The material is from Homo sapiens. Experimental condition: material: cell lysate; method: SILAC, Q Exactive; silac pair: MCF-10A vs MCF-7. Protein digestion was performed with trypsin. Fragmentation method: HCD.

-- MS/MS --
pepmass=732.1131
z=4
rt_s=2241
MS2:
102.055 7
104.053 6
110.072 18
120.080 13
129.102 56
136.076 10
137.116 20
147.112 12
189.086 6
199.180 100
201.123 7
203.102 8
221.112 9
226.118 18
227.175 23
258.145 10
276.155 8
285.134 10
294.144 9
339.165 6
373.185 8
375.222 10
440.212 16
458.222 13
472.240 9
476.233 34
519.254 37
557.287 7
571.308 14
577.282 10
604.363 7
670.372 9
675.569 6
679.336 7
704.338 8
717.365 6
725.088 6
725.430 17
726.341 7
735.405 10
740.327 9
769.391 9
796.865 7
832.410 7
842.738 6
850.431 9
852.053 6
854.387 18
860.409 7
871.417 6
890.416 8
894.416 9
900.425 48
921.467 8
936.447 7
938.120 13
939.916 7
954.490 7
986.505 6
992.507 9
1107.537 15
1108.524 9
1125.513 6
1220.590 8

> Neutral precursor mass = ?
The m/z less the proton mass (1.00728), all multiplied by 4, is 2924.423 Da.

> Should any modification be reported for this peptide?
No.

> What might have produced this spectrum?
{"IISSFKNKEDQYDHLDAADMTKVEK": 0.99}

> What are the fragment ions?
102.055 [E immonium], 104.053 [M immonium], 110.072 [H immonium], 120.080 [F immonium], 129.102 [y1-H2O], 136.076 [Y immonium], 147.112 [y1], 199.180 [a2], 201.123 [int IS], 227.175 [b2], 258.145 [y2-H2O], 276.155 [y2], 375.222 [y3], 604.363 [y5], 675.569 [y23^4], 679.336 [y12^2], 735.405 [y6], 832.410 [y7-H2O], 850.431 [y7], 871.417 [y22^3], 900.425 [y23^3], 921.467 [y8], 938.120 [y24^3], 939.916 [y16^2], 992.507 [y9], 1107.537 [y10], 1125.513 [y19^2]